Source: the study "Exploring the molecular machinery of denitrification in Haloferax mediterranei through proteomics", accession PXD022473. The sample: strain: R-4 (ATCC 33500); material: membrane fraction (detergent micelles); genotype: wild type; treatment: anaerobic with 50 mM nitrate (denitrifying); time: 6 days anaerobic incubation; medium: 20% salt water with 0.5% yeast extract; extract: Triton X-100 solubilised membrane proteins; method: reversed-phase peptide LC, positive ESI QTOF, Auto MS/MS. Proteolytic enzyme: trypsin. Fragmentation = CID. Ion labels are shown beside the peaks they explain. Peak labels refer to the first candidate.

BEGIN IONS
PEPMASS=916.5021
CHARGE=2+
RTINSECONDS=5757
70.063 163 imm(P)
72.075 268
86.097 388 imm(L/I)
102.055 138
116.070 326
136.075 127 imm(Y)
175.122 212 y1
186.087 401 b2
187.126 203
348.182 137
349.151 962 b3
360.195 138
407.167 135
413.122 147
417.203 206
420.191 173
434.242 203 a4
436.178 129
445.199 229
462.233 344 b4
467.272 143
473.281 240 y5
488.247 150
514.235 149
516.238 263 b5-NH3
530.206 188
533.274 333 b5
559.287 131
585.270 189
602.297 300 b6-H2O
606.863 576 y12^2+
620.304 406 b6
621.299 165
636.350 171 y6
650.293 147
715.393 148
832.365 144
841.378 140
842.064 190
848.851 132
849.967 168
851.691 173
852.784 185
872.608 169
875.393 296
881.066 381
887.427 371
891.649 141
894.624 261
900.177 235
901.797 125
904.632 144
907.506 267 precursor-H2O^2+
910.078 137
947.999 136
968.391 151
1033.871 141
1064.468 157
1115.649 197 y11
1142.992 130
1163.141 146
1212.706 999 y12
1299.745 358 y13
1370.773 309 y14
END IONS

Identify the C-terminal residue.
Arginine (R).

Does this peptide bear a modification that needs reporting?
No.

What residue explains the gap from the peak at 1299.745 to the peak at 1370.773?
The gap equals 71.028 and corresponds to alanine (A), which has a residue mass of 71.037.

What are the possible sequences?
ANYLASPPLVVAYGLAGR
How sure: very strong
Also possible: none in contention

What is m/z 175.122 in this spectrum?
The ion y1 gives the peak at m/z 175.122; it corresponds to the last residue (R), charge 1+.

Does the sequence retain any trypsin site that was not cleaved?
No, none.